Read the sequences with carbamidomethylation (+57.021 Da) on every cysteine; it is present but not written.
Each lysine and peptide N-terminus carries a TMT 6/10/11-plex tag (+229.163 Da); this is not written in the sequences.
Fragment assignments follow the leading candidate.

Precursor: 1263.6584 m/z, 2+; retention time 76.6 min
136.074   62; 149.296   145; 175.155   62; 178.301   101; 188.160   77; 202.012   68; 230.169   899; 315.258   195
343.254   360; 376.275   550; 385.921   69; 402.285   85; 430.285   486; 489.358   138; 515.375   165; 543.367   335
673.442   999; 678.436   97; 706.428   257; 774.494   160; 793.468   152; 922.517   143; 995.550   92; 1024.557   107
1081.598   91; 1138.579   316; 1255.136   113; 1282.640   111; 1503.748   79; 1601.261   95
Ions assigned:
immonium Y	136.074
cleaved tag	230.169
a1	315.258
b1	343.254
y1	376.275
a2	402.285
b2	430.285
y2	489.358
a3	515.375
b3	543.367
y4	673.442
a4	678.436
b4	706.428
y5	774.494
b5	793.468
b6	922.517
y8	1081.598
b8	1138.579
prec-NH3(2+)	1255.136
b10	1282.640
y12	1503.748
Ranking:
- LSLYSETDSGYGSYTPSLK (high, 99%)
PTMs: only the fixed ones
Calculated monoisotopic mass: 2525.2943 Da
Precursor mass error: +3.1 ppm
Bond coverage: 14 of 18

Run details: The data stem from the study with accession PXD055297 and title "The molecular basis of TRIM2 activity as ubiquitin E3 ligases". Species in the dataset: Homo sapiens and Mus musculus. The protease used was trypsin. Fragmentation mode: HCD.